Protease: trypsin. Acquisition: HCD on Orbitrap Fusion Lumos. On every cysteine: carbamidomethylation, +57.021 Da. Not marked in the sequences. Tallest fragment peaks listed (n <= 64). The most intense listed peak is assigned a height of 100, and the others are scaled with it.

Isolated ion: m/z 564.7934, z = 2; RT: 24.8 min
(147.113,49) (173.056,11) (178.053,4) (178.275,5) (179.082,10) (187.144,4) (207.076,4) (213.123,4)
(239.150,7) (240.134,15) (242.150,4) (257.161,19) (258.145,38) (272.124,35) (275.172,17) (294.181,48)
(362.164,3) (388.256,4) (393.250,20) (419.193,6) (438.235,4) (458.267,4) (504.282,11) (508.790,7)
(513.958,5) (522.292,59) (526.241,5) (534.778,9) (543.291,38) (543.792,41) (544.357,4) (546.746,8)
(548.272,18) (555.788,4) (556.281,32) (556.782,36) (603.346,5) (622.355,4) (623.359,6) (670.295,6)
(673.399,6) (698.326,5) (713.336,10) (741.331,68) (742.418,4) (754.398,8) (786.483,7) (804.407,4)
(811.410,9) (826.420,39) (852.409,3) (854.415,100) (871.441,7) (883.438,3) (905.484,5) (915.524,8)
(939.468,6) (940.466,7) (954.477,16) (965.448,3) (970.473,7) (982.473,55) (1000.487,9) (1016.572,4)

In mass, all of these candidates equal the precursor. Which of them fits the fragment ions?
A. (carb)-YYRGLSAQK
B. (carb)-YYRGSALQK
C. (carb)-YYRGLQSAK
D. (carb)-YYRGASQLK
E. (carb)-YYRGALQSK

B
A count of matched b and y ions gives 7 for A, 10 for B, 5 for C, 7 for D and 5 for E.

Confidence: probable
Matched peaks:
m/z 147.11: y1
m/z 179.08: a1
m/z 207.08: b1
m/z 242.15: int LQ
m/z 257.16: y2-H2O
m/z 258.15: y2-NH3
m/z 275.17: y2
m/z 362.16: b6-H2O^2
m/z 388.26: y3
m/z 526.24: b3
m/z 555.79: precursor-H2O^2
m/z 556.28: precursor-NH3^2
m/z 556.78: precursor-NH3^2 13C
m/z 603.35: y6
m/z 670.30: b5
m/z 713.34: a6
m/z 741.33: b6
m/z 742.42: y7-NH3
m/z 826.42: a7
m/z 854.42: b7
m/z 905.48: y8-NH3
m/z 954.48: a8
m/z 965.45: b8-NH3
m/z 982.47: b8